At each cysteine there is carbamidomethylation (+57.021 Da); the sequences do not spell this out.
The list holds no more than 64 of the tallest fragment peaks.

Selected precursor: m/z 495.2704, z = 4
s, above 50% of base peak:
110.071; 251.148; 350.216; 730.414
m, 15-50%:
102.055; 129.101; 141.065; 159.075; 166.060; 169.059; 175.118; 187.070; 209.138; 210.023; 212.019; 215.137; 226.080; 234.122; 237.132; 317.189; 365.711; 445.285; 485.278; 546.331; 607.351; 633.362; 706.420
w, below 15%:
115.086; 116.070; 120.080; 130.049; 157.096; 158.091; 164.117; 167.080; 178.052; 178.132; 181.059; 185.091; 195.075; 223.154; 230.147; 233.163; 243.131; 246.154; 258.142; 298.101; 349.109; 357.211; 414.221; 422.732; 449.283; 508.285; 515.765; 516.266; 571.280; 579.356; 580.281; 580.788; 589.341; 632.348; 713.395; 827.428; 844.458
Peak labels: 175.118 is y1 +R; 246.154 is y2 +A; 317.189 is y3 +A; 445.285 is y4 +K; 546.331 is y5 +T; 633.362 is y6 +S; 730.414 is y7 +P; 365.711 is y7^2; 844.458 is y8 +N; 422.732 is y8^2; 515.765 is y10^2 +GE; 580.281 is y11^2 +E; 251.148 is b2 +IH; 350.216 is b3 +V; 449.283 is b4 +V; 607.351 is b6 +TG; 706.420 is b7 +V; 158.091 is y1-NH3; 713.395 is y7-NH3; 827.428 is y8-NH3; 414.221 is y8-NH3^2; 571.280 is y11-H2O^2; 589.341 is b6-H2O; 223.154 is a2; 579.356 is a6; 129.101 is internal GV-CO; 141.065 is internal TG-H2O; 157.096 is internal GV; 159.075 is internal TG; 167.080 is internal PS-H2O; 169.059 is internal EG-H2O; 185.091 is internal PS; 187.070 is internal EG; 209.138 is internal HV-CO; 215.137 is internal IE-CO; 230.147 is internal TK; 237.132 is internal HV; 243.131 is internal IE; 258.142 is internal VTG; 357.211 is internal VVTG; 102.055 is imm(E); 110.071 is imm(H); 516.266 is y10^2 13C; 580.788 is y11^2 13C
What it could be:
- IHVVTGVIEGENPSTKAAR	99%
Matched intensity: 77%
From protein: Large ribosomal subunit protein uL4 (rplD, Q9L0D9)
Location: 124-142
Measured neutral mass: 1977.052 Da
Order taken from the database: I1-H2, T5-G6, G10-E11

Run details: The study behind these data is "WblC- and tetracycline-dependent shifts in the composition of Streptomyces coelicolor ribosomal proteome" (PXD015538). Organism of origin: Streptomyces coelicolor A3(2). YEME cultures treated with 0.25 µg/ml tetracycline for 2 h; 70S ribosomes purified by sucrose gradient, urea denatured, reduced, alkylated, trypsin digested, C18 cleaned; nanoLC C18 100 min gradient, Q Exactive HCD, label-free quantification in MaxQuant. Experimental condition: strain: A3(2); material: 70S ribosome fraction; genotype: wblC deletion mutant; treatment: tetracycline; dose: 0.25 µg/ml; time: 2 h. Protein cleavage by trypsin. Spectra from Q Exactive, fragmentation method HCD.